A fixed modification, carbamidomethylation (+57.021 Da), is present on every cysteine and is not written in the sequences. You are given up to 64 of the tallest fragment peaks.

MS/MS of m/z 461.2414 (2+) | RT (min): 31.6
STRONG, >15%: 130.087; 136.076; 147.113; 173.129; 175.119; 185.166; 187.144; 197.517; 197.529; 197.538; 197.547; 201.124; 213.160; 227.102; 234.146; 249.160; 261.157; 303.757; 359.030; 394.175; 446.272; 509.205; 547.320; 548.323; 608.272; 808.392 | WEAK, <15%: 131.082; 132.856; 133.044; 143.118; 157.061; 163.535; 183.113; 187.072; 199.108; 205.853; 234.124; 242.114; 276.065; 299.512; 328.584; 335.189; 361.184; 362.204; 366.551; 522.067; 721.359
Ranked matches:
#1 ISLVDCSK [0.99]
Error: +4.9 ppm
Bond coverage: 7 of 7
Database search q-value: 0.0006
Protein: Cystathionine gamma-lyase (CTH, A0A9L0R180)
Species: Equus caballus
Observed mass: 920.468 Da
Stretches of unproven order: none
Peaks accounted for: y4 509.205; a2 173.129; y7 808.392; b2 201.124; y3 394.175; y5 608.272; y1 147.113; y2 234.146; y1-NH3 130.087; y6 721.359; b2-H2O 183.113; imm(C(cam)) 133.044; y6(2+) 361.184

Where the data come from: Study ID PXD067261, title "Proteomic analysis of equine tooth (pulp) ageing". The sample originates from Equus caballus. Recorded for this sample: material: dental pulp of cheek tooth; extract: guanidine hydrochloride extract. The enzyme used for digestion was trypsin. Which instrument? Q Exactive HF.